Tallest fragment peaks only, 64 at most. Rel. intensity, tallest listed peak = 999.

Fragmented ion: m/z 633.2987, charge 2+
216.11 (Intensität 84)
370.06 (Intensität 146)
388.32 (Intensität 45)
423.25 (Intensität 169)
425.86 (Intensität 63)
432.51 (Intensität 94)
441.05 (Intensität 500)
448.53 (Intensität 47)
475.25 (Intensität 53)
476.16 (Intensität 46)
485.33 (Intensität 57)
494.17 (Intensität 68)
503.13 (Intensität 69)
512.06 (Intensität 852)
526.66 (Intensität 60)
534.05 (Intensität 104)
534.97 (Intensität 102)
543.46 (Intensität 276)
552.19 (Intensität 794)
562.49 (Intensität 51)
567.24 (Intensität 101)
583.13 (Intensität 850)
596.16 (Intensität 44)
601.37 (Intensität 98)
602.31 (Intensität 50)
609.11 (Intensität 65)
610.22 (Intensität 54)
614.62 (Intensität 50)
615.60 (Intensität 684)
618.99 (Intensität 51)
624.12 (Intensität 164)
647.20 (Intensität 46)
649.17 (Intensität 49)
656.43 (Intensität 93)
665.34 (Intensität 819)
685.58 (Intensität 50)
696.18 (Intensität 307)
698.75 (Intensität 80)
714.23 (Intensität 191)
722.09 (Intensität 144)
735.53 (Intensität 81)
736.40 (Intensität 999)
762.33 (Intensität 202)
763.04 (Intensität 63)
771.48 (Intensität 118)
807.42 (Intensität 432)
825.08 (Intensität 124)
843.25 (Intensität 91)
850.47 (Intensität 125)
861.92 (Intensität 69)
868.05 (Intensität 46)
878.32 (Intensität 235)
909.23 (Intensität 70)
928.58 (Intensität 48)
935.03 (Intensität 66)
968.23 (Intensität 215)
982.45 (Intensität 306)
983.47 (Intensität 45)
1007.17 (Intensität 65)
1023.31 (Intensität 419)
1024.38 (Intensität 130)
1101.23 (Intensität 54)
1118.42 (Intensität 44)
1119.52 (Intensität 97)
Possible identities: {"EEEAAALEFEK": 0.99}
Mods: none
Calculated mass: 1264.5823 Da
Intensity explained: 43%
Bonds covered: 7 of 10
Protein's organism: Oryza sativa
Stretches of unproven order: F9-E10
Fragment matches:
736.40	y6
583.13	b6-H2O
665.34	y5
552.19	y4
807.42	y7
878.32	y8
714.23	b7
423.25	y3
624.12	precursor-H2O++
370.06	b3-H2O
601.37	b6
1119.52	b10
843.25	b8
602.31	b6 isotope

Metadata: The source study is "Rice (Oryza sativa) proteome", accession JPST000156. Source organism: Oryza sativa. Sample conditions: material: undifferentiated cultured cells; extract: tryptic digest; fraction: SCX fraction 1. The sample was digested using trypsin. What were the spectra measured on? LTQ Orbitrap. Expect fragment mass errors of up to 0.5 m/z.